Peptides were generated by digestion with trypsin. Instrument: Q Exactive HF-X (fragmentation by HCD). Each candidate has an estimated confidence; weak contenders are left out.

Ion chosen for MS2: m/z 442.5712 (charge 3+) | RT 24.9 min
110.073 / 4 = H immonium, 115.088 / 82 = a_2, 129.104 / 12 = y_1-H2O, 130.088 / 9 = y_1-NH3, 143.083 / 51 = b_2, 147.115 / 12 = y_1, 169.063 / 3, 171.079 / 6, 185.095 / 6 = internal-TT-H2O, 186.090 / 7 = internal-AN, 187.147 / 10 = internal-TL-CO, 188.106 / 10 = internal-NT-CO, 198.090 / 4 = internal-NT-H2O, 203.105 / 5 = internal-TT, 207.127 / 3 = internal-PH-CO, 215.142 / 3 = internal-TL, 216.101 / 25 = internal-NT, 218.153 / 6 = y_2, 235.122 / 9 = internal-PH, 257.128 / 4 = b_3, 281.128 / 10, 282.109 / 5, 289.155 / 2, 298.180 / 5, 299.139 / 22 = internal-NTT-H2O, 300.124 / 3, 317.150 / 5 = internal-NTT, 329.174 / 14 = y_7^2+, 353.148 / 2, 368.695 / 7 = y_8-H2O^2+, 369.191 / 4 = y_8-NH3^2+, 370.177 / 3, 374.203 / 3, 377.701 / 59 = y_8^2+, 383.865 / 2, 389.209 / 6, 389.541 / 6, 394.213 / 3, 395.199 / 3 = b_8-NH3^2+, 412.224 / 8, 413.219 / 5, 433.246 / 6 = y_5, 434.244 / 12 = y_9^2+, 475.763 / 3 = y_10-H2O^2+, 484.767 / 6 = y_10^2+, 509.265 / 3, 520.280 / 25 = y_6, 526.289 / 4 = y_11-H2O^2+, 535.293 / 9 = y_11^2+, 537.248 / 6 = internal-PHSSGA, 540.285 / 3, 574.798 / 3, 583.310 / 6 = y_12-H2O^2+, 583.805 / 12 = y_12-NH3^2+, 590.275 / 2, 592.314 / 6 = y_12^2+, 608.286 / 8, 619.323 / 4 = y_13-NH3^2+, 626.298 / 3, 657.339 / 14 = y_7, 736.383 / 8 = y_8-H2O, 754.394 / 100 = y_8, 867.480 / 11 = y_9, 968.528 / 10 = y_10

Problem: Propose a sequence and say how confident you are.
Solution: AANTTLPHSSGAAK 0.99

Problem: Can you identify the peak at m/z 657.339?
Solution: m/z 657.339 corresponds to y_7, i.e. the last 7 residues (HSSGAAK), charge 1+.

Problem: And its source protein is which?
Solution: Glyceraldehyde-3-phosphate dehydrogenase (gap, A0AB35FY40, Leuconostoc gelidum), residues 207 to 220 (shared; other genes: 1).

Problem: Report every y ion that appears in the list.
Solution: y1, y2, y5, y6, y7, y8, y9, y10, y11 and y12.

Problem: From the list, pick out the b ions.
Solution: b2 and b3.